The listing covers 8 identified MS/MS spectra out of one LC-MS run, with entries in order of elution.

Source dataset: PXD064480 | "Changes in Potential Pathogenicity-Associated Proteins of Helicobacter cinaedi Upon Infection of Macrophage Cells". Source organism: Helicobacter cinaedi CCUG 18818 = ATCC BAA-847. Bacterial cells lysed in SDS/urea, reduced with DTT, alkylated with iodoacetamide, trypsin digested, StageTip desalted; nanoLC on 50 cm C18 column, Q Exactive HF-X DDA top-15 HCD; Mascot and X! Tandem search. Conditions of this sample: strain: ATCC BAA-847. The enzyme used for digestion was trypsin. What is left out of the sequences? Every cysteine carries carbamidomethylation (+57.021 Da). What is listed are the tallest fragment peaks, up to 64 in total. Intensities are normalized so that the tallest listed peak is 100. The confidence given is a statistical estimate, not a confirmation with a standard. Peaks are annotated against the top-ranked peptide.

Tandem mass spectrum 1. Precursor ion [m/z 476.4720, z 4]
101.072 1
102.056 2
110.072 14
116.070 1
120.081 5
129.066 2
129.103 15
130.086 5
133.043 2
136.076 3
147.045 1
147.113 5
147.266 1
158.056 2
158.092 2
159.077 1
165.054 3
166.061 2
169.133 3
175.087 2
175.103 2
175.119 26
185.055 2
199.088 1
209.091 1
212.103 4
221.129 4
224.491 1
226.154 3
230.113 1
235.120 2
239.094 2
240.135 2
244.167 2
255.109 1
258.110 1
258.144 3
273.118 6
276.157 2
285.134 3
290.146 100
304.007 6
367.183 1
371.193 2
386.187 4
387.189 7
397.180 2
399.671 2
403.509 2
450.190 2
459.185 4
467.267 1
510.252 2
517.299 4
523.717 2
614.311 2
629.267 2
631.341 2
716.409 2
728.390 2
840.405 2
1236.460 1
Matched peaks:
* 147.11 = y1 +K
* 276.16 = y2 +E
* 517.30 = y4 +LQ
* 631.34 = y5 +N
* 728.39 = y6 +P
* 386.19 = b3 +TFH
* 629.27 = b6 +AGD
* 523.72 = b9 2+ +KCE
* 129.10 = y1-H2O
* 130.09 = y1-NH3
* 258.14 = y2-H2O
* 387.19 = y3-NH3
* 614.31 = y5-NH3
* 840.41 = y7-NH3
* 450.19 = b8-H2O 2+
* 221.13 = a2
* 371.19 = int(LQE)
* 101.07 = imm. Q
* 102.06 = imm. E
* 110.07 = imm. H
* 120.08 = imm. F
* 133.04 = imm. C(cam)
Top candidate: TFHAGDKCEEPNLQEK
Confidence: confident, 99%
Theoretical neutral mass: 1901.8578 Da | Precursor error: +0.6 ppm | Protein: Elongation factor P (efp, A0AAI8MLU7) | Protein positions: 54-69 | Taxon: Helicobacter cinaedi | Precursor neutral mass: 1901.859 Da

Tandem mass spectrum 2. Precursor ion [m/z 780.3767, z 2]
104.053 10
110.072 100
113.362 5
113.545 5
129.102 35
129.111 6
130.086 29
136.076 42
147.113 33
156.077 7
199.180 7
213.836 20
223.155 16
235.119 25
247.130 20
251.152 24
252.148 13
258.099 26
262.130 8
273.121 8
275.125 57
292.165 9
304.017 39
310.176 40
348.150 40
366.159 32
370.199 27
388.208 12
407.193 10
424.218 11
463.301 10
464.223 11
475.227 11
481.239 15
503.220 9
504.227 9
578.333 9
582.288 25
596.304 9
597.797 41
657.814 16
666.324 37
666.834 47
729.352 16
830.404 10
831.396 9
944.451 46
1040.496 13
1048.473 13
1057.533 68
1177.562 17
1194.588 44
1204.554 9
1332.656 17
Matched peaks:
* 147.11 = y1 +K
* 310.18 = y2 +Y
* 424.22 = y3 +N
* 481.24 = y4 +G
* 582.29 = y5 +T
* 729.35 = y6 +F
* 830.40 = y7 +T
* 944.45 = y8 +N
* 1057.53 = y9 +I
* 1194.59 = y10 +H
* 597.80 = y10 2+
* 666.32 = y11 2+ +H
* 366.16 = b3 +MPH
* 503.22 = b4 +H
* 831.40 = b7 +INT
* 129.10 = y1-H2O
* 130.09 = y1-NH3
* 292.17 = y2-H2O
* 407.19 = y3-NH3
* 1040.50 = y9-NH3
* 1177.56 = y10-NH3
* 657.81 = y11-NH3 2+
* 348.15 = b3-H2O
* 475.23 = a4
* 223.16 = int(HI-CO)
* 235.12 = int(PH)
* 247.13 = int(HH-CO)
* 251.15 = int(HI)
* 273.12 = int(TGN)
* 275.13 = int(HH)
* 388.21 = int(HHI)
* 104.05 = imm. M
* 110.07 = imm. H
* 136.08 = imm. Y
Top candidate: MPHHINTFTGNYK
Confidence: confident, 99%
Theoretical neutral mass: 1558.7351 Da | Precursor error: +2.4 ppm | Protein: Large ribosomal subunit protein bL32 (rpmF, A0AAI8QH40) | Protein positions: 37-49 | Taxon: Helicobacter cinaedi | Precursor neutral mass: 1558.739 Da

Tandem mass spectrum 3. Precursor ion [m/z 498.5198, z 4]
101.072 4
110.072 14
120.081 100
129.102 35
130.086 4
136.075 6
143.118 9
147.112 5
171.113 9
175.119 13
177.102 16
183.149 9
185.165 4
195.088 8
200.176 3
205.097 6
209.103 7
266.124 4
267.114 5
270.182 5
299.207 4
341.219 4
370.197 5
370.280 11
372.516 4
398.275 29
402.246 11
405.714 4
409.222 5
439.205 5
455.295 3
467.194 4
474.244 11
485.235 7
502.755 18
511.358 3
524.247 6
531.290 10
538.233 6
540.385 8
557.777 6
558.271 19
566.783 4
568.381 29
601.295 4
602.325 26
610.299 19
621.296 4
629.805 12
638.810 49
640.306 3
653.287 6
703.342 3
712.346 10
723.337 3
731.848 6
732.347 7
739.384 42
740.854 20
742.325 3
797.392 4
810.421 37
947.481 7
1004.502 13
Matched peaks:
* 175.12 = y1 +R
* 402.25 = y3 +NL
* 531.29 = y4 +E
* 602.33 = y5 +A
* 739.38 = y6 +H
* 370.20 = y6 2+
* 810.42 = y7 +A
* 405.71 = y7 2+
* 947.48 = y8 +H
* 474.24 = y8 2+
* 1004.50 = y9 +G
* 502.76 = y9 2+
* 566.78 = y10 2+ +Q
* 610.30 = y11 2+ +S
* 638.81 = y12 2+ +G
* 712.35 = y13 2+ +F
* 740.85 = y14 2+ +G
* 797.39 = y15 2+ +I
* 299.21 = b3 +KVA
* 398.28 = b4 +V
* 511.36 = b5 +I
* 568.38 = b6 +G
* 557.78 = y10-H2O 2+
* 558.27 = y10-NH3 2+
* 601.30 = y11-H2O 2+
* 629.81 = y12-H2O 2+
* 703.34 = y13-H2O 2+
* 731.85 = y14-H2O 2+
* 732.35 = y14-NH3 2+
* 200.18 = a2
* 370.28 = a4
* 540.39 = a6
* 143.12 = int(VA-CO)
* 171.11 = int(VA)
* 177.10 = int(GF-CO)
* 195.09 = int(GH)
* 205.10 = int(GF)
* 209.10 = int(HA)
* 266.12 = int(GHA)
* 270.18 = int(VAV)
* 341.22 = int(AVIG)
* 101.07 = imm. Q
* 110.07 = imm. H
* 120.08 = imm. F
Top candidate: KVAVIGFGSQGHAHAENLR
Confidence: confident, 99%
Theoretical neutral mass: 1990.0497 Da | Precursor error: +0.2 ppm | Protein: Ketol-acid reductoisomerase (NADP(+)) (ilvC, A0AAI8MPY0) | Protein positions: 20-38 | Taxon: Helicobacter cinaedi | Precursor neutral mass: 1990.050 Da

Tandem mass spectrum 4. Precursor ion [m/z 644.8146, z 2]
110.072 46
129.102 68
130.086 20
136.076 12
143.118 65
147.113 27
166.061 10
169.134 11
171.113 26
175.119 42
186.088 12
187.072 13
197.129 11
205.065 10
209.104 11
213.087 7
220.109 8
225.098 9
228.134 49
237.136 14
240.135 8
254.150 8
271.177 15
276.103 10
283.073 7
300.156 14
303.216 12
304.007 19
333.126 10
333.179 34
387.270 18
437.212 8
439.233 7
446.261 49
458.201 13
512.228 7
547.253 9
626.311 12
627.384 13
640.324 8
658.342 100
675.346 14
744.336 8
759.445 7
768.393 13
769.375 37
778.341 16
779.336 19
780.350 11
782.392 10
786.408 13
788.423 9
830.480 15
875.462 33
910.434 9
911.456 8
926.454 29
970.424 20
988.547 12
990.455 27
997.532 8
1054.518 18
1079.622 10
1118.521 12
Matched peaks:
* 147.11 = y1 +K
* 333.18 = y3 +GE
* 446.26 = y4 +I
* 658.34 = y6 +PD
* 786.41 = y7 +Q
* 990.46 = y9 +GM[Oxidation]
* 1118.52 = y11 +GA
* 171.11 = b2 +GL
* 228.13 = b3 +G
* 129.10 = y1-H2O
* 130.09 = y1-NH3
* 640.32 = y6-H2O
* 768.39 = y7-H2O
* 769.38 = y7-NH3
* 926.45 = y9-CH4SO
* 1054.52 = y11-CH4SO
* 439.23 = b6-CH4SO
* 143.12 = a2
* 186.09 = int(GAG)
* 276.10 = int(AGM[Oxidation])
* 300.16 = int(IGE)
Top candidate: GLGAGM[Oxidation]QPDIGEK
Confidence: confident, 99%
Theoretical neutral mass: 1287.6129 Da | Precursor error: +1.4 ppm | Protein: Cell division protein FtsZ (ftsZ, A0AAI8QHS6) | Protein positions: 73-85 | Taxon: Helicobacter cinaedi | Precursor neutral mass: 1287.615 Da

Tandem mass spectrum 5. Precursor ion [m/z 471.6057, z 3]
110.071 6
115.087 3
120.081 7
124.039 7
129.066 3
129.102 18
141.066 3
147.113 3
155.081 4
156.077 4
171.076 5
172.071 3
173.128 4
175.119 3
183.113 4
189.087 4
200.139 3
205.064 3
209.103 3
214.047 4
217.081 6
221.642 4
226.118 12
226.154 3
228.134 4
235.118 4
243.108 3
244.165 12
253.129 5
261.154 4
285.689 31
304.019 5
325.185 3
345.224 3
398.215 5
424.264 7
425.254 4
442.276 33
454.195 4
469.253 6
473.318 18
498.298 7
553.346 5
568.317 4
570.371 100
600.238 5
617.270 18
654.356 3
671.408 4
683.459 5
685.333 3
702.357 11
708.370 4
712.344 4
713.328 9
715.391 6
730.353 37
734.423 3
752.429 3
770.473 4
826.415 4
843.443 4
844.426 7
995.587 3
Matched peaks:
* 147.11 = y1 +K
* 473.32 = y4 +GLR
* 570.37 = y5 +P
* 285.69 = y5 2+
* 683.46 = y6 +I
* 617.27 = b6
* 730.35 = b7 +L
* 843.44 = b8 +I
* 129.10 = y1-H2O
* 200.14 = y3-NH3 2+
* 553.35 = y5-NH3
* 600.24 = b6-NH3
* 712.34 = b7-H2O
* 713.33 = b7-NH3
* 826.42 = b8-NH3
* 702.36 = a7
* 155.08 = int(PG)
* 172.07 = int(GN)
* 424.26 = int(PGLR)
Top candidate: KMGNEGLIPGLRK
Confidence: probable, 90%
Theoretical neutral mass: 1411.7970 Da | Precursor error: -1.2 ppm | Protein: Small ribosomal subunit protein uS14 (rpsZ, A0AAI8MM92) | Protein positions: 46-58 | Taxon: Helicobacter cinaedi | Precursor neutral mass: 1411.795 Da
Further peaks fit a co-eluting peptide: LNAGNVEFVAHNK [z=3] - b2 228.13, y2 261.15, y3 398.22, y4 469.25, y5 568.32, y6 715.39, y7 844.43

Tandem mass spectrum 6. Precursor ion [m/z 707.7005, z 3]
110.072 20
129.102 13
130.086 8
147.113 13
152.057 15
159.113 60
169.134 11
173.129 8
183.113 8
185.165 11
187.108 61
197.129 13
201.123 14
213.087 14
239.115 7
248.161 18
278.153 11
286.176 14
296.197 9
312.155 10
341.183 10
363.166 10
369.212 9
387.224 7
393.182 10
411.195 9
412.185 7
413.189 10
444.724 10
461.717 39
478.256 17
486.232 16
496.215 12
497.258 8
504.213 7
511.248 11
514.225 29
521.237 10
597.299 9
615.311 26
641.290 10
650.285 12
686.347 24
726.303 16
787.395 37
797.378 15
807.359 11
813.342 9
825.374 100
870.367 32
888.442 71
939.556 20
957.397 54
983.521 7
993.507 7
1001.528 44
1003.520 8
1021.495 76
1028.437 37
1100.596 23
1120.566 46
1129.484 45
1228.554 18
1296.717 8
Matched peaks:
* 147.11 = y1 +K
* 248.16 = y2 +T
* 478.26 = y4 +TE
* 615.31 = y5 +H
* 686.35 = y6 +A
* 787.40 = y7 +T
* 888.44 = y8 +T
* 444.72 = y8 2+
* 1001.53 = y9 +I
* 1100.60 = y10 +V
* 1296.72 = y12 +PV
* 514.23 = b5
* 726.30 = b7 +PD
* 825.37 = b8 +V
* 413.19 = b8 2+
* 461.72 = b9 2+ +P
* 1021.50 = b10 +V
* 511.25 = b10 2+
* 1120.57 = b11 +V
* 129.10 = y1-H2O
* 130.09 = y1-NH3
* 597.30 = y5-H2O
* 983.52 = y9-H2O
* 496.22 = b5-H2O
* 807.36 = b8-H2O
* 486.23 = a5
* 797.38 = a8
* 993.51 = a10
* 169.13 = int(VP-CO)
* 197.13 = int(VP)
* 213.09 = int(PD)
* 239.12 = int(TH)
* 296.20 = int(VPV)
* 312.16 = int(PDV)
* 411.20 = int(TTAH)
* 110.07 = imm. H
Top candidate: TSSTHPDVPVVITTAHTETK
Confidence: confident, 99%
Theoretical neutral mass: 2120.0750 Da | Precursor error: +2.2 ppm | Precursor neutral mass: 2120.080 Da
Further peaks fit a co-eluting peptide: SVVTASGYEQDMK [z=2] - b2 187.11, y2 278.15, b3 286.18, b4 387.22, y3 393.18, y4 521.24, y5 650.29, y6 813.34, y7 870.37, y8 957.40, y9 1028.44, y10 1129.48, y11 1228.55

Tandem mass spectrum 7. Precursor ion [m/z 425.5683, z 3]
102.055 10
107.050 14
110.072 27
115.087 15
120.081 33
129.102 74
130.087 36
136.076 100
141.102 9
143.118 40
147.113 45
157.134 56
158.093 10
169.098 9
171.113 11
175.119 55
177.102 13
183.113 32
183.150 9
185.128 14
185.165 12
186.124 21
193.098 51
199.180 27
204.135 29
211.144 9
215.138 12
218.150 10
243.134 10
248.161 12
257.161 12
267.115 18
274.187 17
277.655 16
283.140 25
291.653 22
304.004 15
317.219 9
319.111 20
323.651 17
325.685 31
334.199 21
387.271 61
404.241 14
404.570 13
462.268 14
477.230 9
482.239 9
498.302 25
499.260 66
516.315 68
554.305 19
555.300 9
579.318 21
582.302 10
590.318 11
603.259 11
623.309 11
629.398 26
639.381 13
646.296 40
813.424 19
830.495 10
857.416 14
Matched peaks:
* 175.12 = y1 +R
* 274.19 = y2 +V
* 387.27 = y3 +L
* 516.32 = y4 +E
* 629.40 = y5 +L
* 499.26 = b4
* 646.30 = b5 +M[Oxidation]
* 323.65 = b5 2+
* 158.09 = y1-NH3
* 257.16 = y2-NH3
* 498.30 = y4-H2O
* 482.24 = b4-NH3
* 582.30 = b5-CH4SO
* 102.06 = imm. E
Top candidate: IRDNM[Oxidation]LELVR
Confidence: confident, 99%
Theoretical neutral mass: 1273.6813 Da | Precursor error: +1.4 ppm | Protein: Large ribosomal subunit protein uL1 (rplA, A0AAI8MNV4) | Protein positions: 186-195 | Taxon: Helicobacter cinaedi | Precursor neutral mass: 1273.683 Da

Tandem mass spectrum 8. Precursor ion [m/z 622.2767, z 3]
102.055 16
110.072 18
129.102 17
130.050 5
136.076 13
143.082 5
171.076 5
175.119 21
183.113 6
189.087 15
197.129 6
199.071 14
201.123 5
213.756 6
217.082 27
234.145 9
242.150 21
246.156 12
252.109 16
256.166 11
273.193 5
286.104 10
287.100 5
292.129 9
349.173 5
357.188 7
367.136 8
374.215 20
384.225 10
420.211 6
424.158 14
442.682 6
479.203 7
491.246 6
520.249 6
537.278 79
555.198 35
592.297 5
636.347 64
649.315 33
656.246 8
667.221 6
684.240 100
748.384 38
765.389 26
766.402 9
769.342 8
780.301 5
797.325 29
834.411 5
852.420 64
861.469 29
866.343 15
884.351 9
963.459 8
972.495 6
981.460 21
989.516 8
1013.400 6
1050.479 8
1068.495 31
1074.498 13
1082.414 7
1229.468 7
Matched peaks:
* 175.12 = y1 +R
* 246.16 = y2 +A
* 374.22 = y3 +Q
* 537.28 = y4 +Y
* 636.35 = y5 +V
* 765.39 = y6 +E
* 852.42 = y7 +S
* 981.46 = y8 +E
* 1068.50 = y9 +S
* 252.11 = b2 +HN
* 367.14 = b3 +D
* 424.16 = b4 +G
* 555.20 = b5 +M
* 684.24 = b6 +E
* 797.33 = b7 +I
* 884.35 = b8 +S
* 442.68 = b8 2+
* 1013.40 = b9 +E
* 1229.47 = b11 +SE
* 357.19 = y3-NH3
* 520.25 = y4-NH3
* 834.41 = y7-H2O
* 963.46 = y8-H2O
* 1050.48 = y9-H2O
* 667.22 = b6-NH3
* 780.30 = b7-NH3
* 866.34 = b8-H2O
* 1082.41 = b10-H2O
* 656.25 = a6
* 183.11 = int(IS-H2O)
* 189.09 = int(SE-CO)
* 199.07 = int(SE-H2O)
* 201.12 = int(IS)
* 217.08 = int(SE)
* 287.10 = int(NDG)
* 292.13 = int(YQ)
* 102.06 = imm. E
* 110.07 = imm. H
* 136.08 = imm. Y
Top candidate: HNDGMEISESEVYQAR
Confidence: confident, 99%
Theoretical neutral mass: 1863.8057 Da | Precursor error: +1.4 ppm | Protein: Carbamoyl phosphate synthase large chain (carB, A0AAI8QGU9) | Protein positions: 497-512 | Taxon: Helicobacter cinaedi | Precursor neutral mass: 1863.808 Da
Further peaks fit a co-eluting peptide: AALQIVGTAADSK [z=2] - b2 143.08, y2 234.15, b3 256.17, y3 349.17, b4 384.23, y4 420.21, y5 491.25, y6 592.30, y7 649.32, y8 748.38, y9 861.47